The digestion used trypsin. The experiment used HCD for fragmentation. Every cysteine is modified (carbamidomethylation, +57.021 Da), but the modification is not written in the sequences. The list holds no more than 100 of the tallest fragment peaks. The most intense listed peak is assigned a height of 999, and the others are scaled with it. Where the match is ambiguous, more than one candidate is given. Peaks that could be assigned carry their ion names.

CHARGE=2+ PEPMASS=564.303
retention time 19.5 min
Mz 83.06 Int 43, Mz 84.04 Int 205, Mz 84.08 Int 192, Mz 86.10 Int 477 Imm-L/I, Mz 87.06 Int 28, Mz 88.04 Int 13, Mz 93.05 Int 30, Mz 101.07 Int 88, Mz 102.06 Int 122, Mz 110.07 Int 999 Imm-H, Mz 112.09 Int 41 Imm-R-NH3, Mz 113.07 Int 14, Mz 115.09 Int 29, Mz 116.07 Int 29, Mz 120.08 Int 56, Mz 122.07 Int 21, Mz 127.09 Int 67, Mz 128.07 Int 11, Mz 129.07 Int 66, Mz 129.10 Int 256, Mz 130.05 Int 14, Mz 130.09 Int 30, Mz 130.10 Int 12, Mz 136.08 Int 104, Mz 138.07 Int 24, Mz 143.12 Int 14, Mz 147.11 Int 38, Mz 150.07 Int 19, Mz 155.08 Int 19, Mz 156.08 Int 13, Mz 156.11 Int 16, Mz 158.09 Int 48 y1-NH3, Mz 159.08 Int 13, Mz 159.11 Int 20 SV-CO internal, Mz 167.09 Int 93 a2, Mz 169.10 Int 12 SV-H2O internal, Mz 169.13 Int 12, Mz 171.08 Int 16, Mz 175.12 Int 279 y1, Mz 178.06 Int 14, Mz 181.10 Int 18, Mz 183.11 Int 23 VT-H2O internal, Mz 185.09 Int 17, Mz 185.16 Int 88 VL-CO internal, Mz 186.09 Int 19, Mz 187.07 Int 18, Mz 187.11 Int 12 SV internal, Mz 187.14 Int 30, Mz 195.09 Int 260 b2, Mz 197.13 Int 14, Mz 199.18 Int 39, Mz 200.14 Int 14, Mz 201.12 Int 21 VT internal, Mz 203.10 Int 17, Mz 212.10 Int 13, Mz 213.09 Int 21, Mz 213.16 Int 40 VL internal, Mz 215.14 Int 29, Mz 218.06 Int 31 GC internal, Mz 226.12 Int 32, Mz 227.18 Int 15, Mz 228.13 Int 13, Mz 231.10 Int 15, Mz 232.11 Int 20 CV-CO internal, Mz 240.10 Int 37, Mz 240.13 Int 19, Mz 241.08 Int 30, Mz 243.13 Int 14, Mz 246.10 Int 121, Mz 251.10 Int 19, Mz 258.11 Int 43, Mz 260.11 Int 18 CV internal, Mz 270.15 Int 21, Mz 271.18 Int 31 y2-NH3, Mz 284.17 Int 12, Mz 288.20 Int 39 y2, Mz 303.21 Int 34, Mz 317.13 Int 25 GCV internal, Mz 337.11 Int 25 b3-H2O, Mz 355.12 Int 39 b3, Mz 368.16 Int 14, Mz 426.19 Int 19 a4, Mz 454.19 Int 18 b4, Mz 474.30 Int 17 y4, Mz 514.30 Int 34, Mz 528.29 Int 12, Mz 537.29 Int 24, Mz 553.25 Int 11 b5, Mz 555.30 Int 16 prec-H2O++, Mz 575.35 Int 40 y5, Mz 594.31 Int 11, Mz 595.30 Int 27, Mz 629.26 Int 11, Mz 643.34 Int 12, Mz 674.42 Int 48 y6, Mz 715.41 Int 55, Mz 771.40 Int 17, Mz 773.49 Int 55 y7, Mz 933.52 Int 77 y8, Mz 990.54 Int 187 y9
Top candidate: HGCVVTSVLR
Chance of being right: 0.99
PTMs: only the fixed ones; Intensity explained: 55%; Residues whose order the peaks leave open: S7-V8